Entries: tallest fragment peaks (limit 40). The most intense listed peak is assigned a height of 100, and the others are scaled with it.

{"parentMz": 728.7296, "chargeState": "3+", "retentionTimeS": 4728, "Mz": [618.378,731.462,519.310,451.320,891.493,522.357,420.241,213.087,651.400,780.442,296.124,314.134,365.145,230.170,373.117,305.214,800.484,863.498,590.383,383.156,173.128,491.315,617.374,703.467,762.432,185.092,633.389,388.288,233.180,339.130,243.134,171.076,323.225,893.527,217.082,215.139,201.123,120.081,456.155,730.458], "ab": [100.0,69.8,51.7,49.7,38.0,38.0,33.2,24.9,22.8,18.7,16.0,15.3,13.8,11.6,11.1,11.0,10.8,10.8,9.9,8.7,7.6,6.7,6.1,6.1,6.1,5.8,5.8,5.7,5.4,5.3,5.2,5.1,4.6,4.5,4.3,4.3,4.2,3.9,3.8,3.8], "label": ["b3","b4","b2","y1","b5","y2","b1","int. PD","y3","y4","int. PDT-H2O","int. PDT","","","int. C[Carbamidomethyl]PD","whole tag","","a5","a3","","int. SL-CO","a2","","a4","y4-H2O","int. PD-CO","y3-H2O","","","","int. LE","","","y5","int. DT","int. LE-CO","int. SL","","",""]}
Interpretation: [TMTpro]-DVVIC[Carbamidomethyl]PDTSLEEAK[TMTpro] - very strong
Calculated mass: 2183.1641 Da
Intensity explained: 87%
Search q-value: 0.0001
Protein: Parkinson disease protein 7 homolog (Park7, O88767)
Residues: 49-62

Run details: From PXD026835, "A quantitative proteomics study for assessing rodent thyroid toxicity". Organism(s): Rattus norvegicus. Sample details: strain: Wistar (RjHan:WI), male; material: liver; fraction: 2. Cleaved with trypsin. Mass spectrometer: Q Exactive HF. Fragmentation method: HCD.